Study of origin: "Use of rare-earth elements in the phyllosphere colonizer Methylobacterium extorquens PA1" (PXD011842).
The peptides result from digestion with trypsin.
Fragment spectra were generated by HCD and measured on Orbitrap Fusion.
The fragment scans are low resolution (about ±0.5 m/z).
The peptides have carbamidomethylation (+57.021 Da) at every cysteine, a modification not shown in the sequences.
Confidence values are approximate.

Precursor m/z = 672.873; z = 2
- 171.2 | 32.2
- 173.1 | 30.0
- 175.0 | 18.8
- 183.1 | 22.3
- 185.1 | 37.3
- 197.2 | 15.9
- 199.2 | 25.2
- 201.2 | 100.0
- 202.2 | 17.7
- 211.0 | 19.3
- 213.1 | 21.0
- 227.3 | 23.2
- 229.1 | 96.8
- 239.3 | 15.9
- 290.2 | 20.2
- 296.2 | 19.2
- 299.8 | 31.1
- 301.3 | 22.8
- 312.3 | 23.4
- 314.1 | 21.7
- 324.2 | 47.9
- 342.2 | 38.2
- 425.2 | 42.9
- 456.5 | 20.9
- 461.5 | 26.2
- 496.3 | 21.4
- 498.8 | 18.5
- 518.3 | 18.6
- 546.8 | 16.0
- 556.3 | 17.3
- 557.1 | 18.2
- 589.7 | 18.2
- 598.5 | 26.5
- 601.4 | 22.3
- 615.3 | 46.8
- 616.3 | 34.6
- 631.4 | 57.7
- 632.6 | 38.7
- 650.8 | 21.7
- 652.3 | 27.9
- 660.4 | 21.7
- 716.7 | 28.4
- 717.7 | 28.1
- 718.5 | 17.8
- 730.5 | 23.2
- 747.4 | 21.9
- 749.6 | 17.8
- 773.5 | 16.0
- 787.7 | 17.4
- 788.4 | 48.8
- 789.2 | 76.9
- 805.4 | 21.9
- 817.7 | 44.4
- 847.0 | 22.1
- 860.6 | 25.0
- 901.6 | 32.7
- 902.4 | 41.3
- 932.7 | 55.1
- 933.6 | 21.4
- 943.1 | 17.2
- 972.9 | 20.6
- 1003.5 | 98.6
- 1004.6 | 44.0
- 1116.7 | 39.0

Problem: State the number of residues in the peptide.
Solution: Residue count: 12.

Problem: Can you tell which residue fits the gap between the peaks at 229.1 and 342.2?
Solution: Gap: 113.1 | Match: leucine or isoleucine (L/I) | Residue mass: 113.1

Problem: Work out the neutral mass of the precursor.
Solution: M = (m/z − 1.00728) × 2 = 1343.731 Da.

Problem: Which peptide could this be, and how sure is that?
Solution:
1. EVIADSVELTIR: firm

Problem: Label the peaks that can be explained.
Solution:
175.0	y(1)+
201.2	a(2)+
211.0	b(2)-H2O+
229.1	b(2)+
314.1	a(3)+
324.2	b(3)-H2O+
342.2	b(3)+
615.3	b(6)+
631.4	y(5)+
730.5	y(6)+
817.7	y(7)+
932.7	y(8)+
933.6	y(8)+ M+1
1003.5	y(9)+
1004.6	y(9)+ M+1
1116.7	y(10)+

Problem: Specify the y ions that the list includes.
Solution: y1, y5, y6, y7, y8, y9 and y10.

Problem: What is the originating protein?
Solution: Dihydroxy-acid dehydratase (ilvD, A0A1P8QVI2), residues 105 to 116.